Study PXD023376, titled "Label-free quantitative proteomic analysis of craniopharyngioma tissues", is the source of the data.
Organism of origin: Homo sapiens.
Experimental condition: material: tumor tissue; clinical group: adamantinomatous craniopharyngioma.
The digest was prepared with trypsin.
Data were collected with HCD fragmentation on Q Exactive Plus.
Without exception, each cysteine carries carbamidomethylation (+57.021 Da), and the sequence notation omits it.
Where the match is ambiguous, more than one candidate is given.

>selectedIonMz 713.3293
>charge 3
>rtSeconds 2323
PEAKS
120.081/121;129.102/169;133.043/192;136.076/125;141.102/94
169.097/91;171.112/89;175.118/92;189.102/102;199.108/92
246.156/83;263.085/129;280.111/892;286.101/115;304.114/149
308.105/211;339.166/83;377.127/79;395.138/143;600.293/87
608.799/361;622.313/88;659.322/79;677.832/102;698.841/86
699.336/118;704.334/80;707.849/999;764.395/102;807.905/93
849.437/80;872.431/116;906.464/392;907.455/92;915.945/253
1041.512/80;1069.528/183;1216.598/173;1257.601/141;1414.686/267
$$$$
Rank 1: CFSESIPTPSNREETQQK
Match confidence: fairly confident, 90%
PTMs: only the fixed ones; Formula: C88H140N26O34S; Monoisotopic mass: 2136.9746 Da; Share of listed intensity explained: 71%; Backbone bonds with an ion: 7 of 17; Source protein: Somatotropin (GH1, P01241); Location: 79-96; Species: Homo sapiens; Neutral mass: 2136.966 Da; Residues the ladder does not order: C1-F2, P9-K18
Fragment ions:
707.849: y12²⁺
280.111: a2
608.799: y10²⁺
1414.686: y12
915.945: y16²⁺
308.105: b2
133.043: a1
1216.598: y10
129.102: y1-H2O
304.114: int. SES
395.138: b3
120.081: imm(F)
699.336: y12-NH3²⁺
872.431: y15²⁺
286.101: int. SES-H2O
764.395: y13²⁺
807.905: y14²⁺
199.108: int. PT
171.112: int. PT-CO
600.293: y10-NH3²⁺
698.841: y12-H2O²⁺
377.127: b3-H2O
659.322: y11²⁺